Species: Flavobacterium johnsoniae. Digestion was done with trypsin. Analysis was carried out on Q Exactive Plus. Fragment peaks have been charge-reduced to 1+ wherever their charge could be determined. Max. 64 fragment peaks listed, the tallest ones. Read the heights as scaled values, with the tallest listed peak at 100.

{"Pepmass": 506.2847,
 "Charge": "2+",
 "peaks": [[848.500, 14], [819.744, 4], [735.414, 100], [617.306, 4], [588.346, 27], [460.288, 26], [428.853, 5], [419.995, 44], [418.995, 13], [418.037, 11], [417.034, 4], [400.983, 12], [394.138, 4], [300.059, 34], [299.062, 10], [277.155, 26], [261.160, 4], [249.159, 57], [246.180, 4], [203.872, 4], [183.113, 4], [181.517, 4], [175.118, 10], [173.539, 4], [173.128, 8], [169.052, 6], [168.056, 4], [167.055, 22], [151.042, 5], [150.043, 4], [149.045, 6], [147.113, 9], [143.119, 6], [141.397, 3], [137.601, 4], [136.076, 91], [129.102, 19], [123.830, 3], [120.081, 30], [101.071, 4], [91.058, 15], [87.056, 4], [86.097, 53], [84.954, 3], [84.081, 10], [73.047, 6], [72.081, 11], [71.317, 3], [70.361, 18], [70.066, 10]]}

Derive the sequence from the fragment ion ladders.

Taking the precursor at m/z 506.2847 with its charge of 2+, we get a neutral mass of 1010.555 Da.

y ladder, starting at 19.018 for water plus a proton, read from the C-terminus:
y1 175.118: +156.100 = R
y ion 460.288: +285.170 = residues not identified by this step
y ion 588.346: +128.058 = Q
y ion 735.414: +147.068 = F
y ion 848.500: +113.086 = L/I
Subtract the last y ion from the whole peptide (MH+): 163.06 = Y

Result: YLFQ<gap 285.170>R, incomplete where a mass is shown. Leu and Ile weigh the same, so both are written L.

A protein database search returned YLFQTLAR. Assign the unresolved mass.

285.170: TLA, 285.169 by calculation
The whole peptide comes to 1010.555 Da, against 1010.555 measured.

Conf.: confident, 99%
Fragment ions: 175.118 -> y1+, 460.288 -> y4+, 588.346 -> y5+, 735.414 -> y6+, 848.500 -> y7+, 277.155 -> b2+, 249.159 -> a2+, 261.160 -> int LF, 86.097 -> imm L/I, 101.071 -> imm Q, 120.081 -> imm F, 136.076 -> imm Y